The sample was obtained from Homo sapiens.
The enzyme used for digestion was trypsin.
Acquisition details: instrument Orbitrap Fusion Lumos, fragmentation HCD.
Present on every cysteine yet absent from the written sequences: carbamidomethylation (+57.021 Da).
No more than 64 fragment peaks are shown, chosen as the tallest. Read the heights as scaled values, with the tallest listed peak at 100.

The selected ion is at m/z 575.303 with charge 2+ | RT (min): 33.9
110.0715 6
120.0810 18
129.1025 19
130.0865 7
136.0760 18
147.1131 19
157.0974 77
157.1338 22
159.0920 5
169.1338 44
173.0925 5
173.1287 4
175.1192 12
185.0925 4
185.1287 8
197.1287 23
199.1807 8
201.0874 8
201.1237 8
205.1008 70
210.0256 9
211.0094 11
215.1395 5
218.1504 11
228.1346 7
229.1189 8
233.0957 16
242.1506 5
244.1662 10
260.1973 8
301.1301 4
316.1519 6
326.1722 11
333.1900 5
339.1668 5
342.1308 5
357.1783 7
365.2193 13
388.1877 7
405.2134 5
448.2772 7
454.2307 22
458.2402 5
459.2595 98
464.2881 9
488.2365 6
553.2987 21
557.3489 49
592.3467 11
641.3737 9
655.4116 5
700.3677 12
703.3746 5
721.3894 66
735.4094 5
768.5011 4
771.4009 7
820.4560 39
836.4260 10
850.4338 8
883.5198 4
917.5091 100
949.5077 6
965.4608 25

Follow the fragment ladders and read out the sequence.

The neutral mass is 1148.591 Da for the 2+ precursor at m/z 575.303.

y ladder (C-terminus first), start = water + proton (19.018):
y1 147.1131: +128.0953 = K
y2 218.1504: +71.0373 = A
y3 365.2193: +147.0689 = F
y4 464.2881: +99.0688 = V
y5 592.3467: +128.0586 = Q
y6 721.3894: +129.0427 = E
y7 820.4560: +99.0666 = V
y8 917.5091: +97.0531 = P
Final y -> MH+: 232.09 = a gap (could be M + T, in either order)

The steps fix <232.09>PVEQVFAK, where a mass stands for residues that they leave open.

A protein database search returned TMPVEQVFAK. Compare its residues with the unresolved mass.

TM accounts for the 232.09 gap (calc. 232.088).
Whole peptide: calculated 1148.590 Da, measured 1148.591.

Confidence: secure, 99%
Peak identities: imm F (120.0810) | y1-H2O (129.1025) | y1-NH3 (130.0865) | y1 (147.1131) | internal PV-CO (169.1338) | internal PV (197.1287) | y2-NH3 (201.1237) | a2 (205.1008) | y2 (218.1504) | internal QV (228.1346) | internal VE (229.1189) | b2 (233.0957) | internal PVE (326.1722) | internal VEQ-H2O (339.1668) | internal VEQ (357.1783) | y3 (365.2193) | internal PVEQ (454.2307) | y8^2 (459.2595) | y4 (464.2881) | internal PVEQV (553.2987) | y5 (592.3467) | internal PVEQVF (700.3677) | y6-H2O (703.3746) | y6 (721.3894) | y7 (820.4560) | y8 (917.5091)